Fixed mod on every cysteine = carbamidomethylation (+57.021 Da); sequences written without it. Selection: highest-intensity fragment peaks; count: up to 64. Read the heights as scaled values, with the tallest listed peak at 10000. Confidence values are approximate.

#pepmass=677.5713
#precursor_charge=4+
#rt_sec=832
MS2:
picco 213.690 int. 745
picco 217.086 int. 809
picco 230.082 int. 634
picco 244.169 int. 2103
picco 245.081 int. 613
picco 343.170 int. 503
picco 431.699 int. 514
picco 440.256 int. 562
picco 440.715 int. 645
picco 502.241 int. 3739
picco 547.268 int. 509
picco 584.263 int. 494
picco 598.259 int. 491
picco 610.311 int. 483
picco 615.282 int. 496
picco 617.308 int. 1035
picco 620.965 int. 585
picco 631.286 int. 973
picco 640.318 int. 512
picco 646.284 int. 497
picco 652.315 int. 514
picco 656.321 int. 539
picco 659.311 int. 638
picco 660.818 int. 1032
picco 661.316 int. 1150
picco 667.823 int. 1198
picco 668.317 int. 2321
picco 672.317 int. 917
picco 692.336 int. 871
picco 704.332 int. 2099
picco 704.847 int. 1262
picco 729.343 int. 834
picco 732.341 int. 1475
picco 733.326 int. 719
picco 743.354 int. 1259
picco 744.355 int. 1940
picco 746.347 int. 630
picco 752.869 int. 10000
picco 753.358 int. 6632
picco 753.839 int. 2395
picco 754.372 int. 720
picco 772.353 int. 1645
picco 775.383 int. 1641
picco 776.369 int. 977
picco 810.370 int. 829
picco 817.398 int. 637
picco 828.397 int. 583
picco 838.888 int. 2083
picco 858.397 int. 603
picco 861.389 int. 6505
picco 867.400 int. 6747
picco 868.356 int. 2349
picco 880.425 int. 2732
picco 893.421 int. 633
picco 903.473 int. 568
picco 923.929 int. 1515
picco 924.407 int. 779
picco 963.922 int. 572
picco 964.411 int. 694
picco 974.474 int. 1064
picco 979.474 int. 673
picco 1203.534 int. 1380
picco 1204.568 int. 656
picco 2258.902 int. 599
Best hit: LKGDCSAELGGDPSSNSEKPHCHPK (strong)
Modified residues: only the fixed ones; Formula: C110H175N35O41S2; Precursor error: +16.0 ppm; Explained intensity: 53%; Cleavages seen: 13 of 24; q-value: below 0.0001; Measured neutral mass: 2706.256 Da; Order taken from the database: L1-S6, N16-E18, P20-H23, P24-K25
Peak labels: 244.169 is y2 | 775.383 is y6 | 903.473 is y7 | 617.308 is y10++ | 660.818 is y11++ | 704.332 is y12++ | 752.869 is y13++ | 502.241 is y13+++ | 810.370 is y14++ | 838.888 is y15++ | 867.400 is y16++ | 923.929 is y17++ | 659.311 is y18+++ | 661.316 is b6 | 732.341 is b7 | 861.389 is b8 | 974.474 is b9 | 1203.534 is b12 | 652.315 is y11-NH3++ | 744.355 is y13-NH3++ | 858.397 is y16-H2O++ | 230.082 is int GGD

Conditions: Sample from Homo sapiens. Sample details: strain: HK-2; material: cells; treatment: sodium oxalate. Proteins were cut into peptides with trypsin. Instrument: Q Exactive (fragmentation by HCD).